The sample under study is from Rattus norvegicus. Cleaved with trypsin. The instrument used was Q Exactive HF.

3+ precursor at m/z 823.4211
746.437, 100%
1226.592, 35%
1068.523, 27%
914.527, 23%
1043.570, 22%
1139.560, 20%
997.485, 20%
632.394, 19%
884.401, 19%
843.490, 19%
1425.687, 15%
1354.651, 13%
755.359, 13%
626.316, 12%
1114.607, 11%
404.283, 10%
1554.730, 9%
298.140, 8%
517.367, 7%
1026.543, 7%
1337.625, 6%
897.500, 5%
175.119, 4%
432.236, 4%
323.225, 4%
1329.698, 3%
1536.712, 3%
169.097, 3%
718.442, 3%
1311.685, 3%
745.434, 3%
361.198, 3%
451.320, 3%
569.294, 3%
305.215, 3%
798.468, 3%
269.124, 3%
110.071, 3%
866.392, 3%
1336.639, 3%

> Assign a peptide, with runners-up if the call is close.
[+304.2071]-VIDNPAEAQSAALEEGHAWR (0.99)

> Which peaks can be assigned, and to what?
y1: 175.12
y2: 361.20
y3: 432.24
y4: 569.29
y5: 626.32
y6: 755.36
y7: 884.40
y8: 997.49
y9: 1068.52
y10: 1139.56
y11: 1226.59
y12: 1354.65
y13: 1425.69
y14: 1554.73
b1: 404.28
b2: 517.37
b3: 632.39
b4: 746.44
b5: 843.49
b6: 914.53
b7: 1043.57
b8: 1114.61
b10: 1329.70
y7-H2O: 866.39
y12-H2O: 1336.64
y12-NH3: 1337.63
y14-H2O: 1536.71
b6-NH3: 897.50
b7-NH3: 1026.54
b10-H2O: 1311.69
a4: 718.44
internal PA: 169.10
internal PAE: 298.14
imm. H: 110.07
whole tag: 305.22

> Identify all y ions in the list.
y1, y2, y3, y4, y5, y6, y7, y8, y9, y10, y11, y12, y13 and y14.

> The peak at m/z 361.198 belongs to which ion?
You are looking at y2 at m/z 361.198, which corresponds to the last 2 residues (WR), charge 1+.

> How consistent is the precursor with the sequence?
The mass error is -0.1 ppm, as the calculated m/z is 823.4212.